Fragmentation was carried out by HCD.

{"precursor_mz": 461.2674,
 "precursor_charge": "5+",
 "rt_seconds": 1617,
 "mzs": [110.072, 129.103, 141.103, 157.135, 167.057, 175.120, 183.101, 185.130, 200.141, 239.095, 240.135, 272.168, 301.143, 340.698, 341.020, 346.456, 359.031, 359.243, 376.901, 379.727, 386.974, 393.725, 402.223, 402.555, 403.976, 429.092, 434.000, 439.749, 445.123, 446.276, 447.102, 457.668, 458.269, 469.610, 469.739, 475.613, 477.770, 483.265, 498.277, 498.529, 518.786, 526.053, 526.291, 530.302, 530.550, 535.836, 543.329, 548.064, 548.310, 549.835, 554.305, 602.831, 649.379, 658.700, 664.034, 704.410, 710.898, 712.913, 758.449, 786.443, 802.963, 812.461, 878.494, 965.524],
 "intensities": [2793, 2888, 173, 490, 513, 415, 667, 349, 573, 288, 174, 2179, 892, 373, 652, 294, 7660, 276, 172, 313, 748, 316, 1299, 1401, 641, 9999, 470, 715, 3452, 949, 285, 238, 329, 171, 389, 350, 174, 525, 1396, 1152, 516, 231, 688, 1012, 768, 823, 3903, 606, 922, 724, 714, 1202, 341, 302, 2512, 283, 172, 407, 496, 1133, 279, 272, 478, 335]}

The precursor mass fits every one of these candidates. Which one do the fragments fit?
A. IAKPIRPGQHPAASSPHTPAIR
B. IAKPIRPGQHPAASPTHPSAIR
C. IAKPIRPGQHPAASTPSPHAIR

B, which is IAKPIRPGQHPAASPTHPSAIR.

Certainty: almost certain
Matched peaks:
110.07 → imm(H)
157.14 → a2
175.12 → y1
185.13 → b2
240.14 → internal-PAA
272.17 → y5^2
340.70 → y6^2
359.24 → y3
402.22 → y12^3
402.56 → y12^3 M+1
439.75 → y8^2
446.28 → y4
457.67 → p-H2O^5
475.61 → b14^3
483.27 → y9^2
518.79 → y10^2
543.33 → y5
549.84 → b10^2
554.31 → y11^2
602.83 → y12^2
649.38 → internal-PIRPGQ
664.03 → y19^3
712.91 → b14^2
802.96 → b16-H2O^2
878.49 → y8
965.52 → y9